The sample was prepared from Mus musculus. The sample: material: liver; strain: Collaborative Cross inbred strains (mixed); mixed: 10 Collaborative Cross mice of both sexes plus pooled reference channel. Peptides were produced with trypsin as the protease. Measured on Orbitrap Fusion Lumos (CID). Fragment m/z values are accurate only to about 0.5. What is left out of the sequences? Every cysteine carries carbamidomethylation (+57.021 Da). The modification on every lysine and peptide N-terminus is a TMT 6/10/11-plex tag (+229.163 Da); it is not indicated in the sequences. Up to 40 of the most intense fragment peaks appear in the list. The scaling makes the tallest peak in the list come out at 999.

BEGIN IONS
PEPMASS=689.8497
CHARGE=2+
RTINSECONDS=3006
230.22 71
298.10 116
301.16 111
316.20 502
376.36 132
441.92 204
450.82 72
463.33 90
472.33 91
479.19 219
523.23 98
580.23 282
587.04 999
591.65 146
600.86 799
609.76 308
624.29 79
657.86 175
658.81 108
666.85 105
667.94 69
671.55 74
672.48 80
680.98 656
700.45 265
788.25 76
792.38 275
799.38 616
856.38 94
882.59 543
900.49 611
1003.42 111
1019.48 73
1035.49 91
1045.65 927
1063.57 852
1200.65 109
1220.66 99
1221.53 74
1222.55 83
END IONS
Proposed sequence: LEDIVTYHC (0.99)
PTMs: only the fixed ones; Calculated monoisotopic mass: 1377.6801 Da; Precursor error: +3.4 ppm; Intensity explained: 66%; Observed mass: 1377.685 Da; Termini: one end was not made by the enzyme
Fragment matches: 1045.65: b7-H2O | 1063.57: b7 | 600.86: b8^2 | 680.98: p-H2O^2 | 799.38: b5 | 900.49: b6 | 882.59: b6-H2O | 316.20: y2 | 580.23: y4 | 792.38: y6 | 700.45: b4 | 479.19: y3 | 298.10: y2-H2O | 1200.65: b8 | 472.33: b2 | 1019.48: y8-NH3